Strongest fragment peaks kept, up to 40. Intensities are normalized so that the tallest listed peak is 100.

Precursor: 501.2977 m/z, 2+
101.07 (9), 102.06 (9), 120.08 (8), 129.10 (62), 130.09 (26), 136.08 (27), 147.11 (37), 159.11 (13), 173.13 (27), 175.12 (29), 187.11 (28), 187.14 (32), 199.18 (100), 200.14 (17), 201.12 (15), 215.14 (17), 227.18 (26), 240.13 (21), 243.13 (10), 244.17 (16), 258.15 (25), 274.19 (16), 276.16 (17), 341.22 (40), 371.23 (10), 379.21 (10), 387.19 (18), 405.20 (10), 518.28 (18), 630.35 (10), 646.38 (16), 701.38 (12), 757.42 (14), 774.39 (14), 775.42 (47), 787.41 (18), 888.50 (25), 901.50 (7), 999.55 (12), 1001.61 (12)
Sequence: LLEKIEEK
How sure: 0.90
Modified residues: none; Chemical formula: C45H80N10O15; Theoretical neutral mass: 1000.5805 Da; Precursor mass error: +0.4 ppm; Share of listed intensity explained: 56%; Cleavages seen: 7 of 7; Measured neutral mass: 1000.581 Da; Order not shown by the fragments: none
Identified fragments: imm(E) (102.06), y1-H2O (129.10), y1-NH3 (130.09), y1 (147.11), a2 (199.18), int LE-CO (215.14), b2 (227.18), int LE (243.13), y2-H2O (258.15), y2 (276.16), int LEK (371.23), y6-H2O++ (379.21), y3-H2O (387.19), y3 (405.20), y4 (518.28), y5 (646.38), y6-H2O (757.42), y6 (775.42), y7 (888.50)

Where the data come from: Source species: Homo sapiens. The protein sample was treated with trypsin for digestion. MS/MS acquired on Q Exactive. These are deconvoluted peaks, so an ion of higher charge, the precursor included, can appear at its 1+ m/z.